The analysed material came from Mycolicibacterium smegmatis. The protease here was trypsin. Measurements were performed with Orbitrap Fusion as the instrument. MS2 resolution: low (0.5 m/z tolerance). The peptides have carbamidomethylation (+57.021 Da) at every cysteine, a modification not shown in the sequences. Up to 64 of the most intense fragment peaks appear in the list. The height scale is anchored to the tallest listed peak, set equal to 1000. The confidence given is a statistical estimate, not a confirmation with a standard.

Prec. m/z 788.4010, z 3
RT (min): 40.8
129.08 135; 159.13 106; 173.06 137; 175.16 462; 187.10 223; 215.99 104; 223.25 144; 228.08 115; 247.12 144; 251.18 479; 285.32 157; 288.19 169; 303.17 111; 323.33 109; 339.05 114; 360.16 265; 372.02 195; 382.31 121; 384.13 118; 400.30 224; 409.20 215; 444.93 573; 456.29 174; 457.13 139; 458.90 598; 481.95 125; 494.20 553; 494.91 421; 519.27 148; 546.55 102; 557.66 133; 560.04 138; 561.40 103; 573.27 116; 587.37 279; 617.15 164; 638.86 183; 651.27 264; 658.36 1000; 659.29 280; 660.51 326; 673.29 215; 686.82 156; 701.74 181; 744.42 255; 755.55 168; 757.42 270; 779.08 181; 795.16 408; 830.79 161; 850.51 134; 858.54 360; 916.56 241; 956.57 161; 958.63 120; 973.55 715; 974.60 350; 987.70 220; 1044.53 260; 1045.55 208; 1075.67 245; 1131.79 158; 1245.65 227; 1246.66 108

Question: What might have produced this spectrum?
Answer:
#1 HLLAHTSGVAMNSADTVAQVGQR | 0.99

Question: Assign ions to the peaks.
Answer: 175.16 [y1 +R] | 303.17 [y2 +Q] | 360.16 [y3 +G] | 587.37 [y5 +QV] | 658.36 [y6 +A] | 757.42 [y7 +V] | 858.54 [y8 +T] | 973.55 [y9 +D] | 1044.53 [y10 +A] | 1245.65 [y12 +NS] | 251.18 [b2 +HL] | 673.29 [b6] | 409.20 [b8^2 +SG] | 916.56 [b9 +V] | 458.90 [b9^2] | 987.70 [b10 +A] | 494.20 [b10^2] | 560.04 [b11^2 +M] | 617.15 [b12^2 +N] | 660.51 [b13^2 +S] | 744.42 [b15-H2O^2] | 795.16 [b16-H2O^2] | 223.25 [a2] | 659.29 [y6 isotope] | 974.60 [y9 isotope] | 1045.55 [y10 isotope] | 1246.66 [y12 isotope]

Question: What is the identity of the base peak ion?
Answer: m/z 658.36 is identified as y6, representing the last 6 residues (AQVGQR), charge 1+.

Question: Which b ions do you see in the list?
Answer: b2, b6, b8, b9, b10, b11, b12 and b13.

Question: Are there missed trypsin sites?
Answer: The peptide contains none.